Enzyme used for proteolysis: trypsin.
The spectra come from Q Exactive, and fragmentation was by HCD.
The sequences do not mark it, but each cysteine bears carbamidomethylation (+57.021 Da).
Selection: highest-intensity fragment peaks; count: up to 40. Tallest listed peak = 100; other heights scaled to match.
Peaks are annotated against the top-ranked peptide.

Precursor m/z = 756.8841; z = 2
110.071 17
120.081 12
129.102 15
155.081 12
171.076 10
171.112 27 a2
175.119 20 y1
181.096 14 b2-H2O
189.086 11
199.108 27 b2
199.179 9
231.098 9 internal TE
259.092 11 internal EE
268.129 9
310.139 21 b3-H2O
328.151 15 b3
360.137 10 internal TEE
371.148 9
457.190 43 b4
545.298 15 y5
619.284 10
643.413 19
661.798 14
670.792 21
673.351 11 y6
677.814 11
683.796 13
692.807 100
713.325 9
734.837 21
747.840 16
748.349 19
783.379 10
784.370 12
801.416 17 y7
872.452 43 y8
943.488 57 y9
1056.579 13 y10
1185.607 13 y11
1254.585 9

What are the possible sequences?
{"PTEEIAAQQGEIAR": "firm"}

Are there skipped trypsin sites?
None were missed.

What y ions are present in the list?
y1, y5, y6, y7, y8, y9, y10 and y11.

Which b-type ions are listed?
b2, b3 and b4.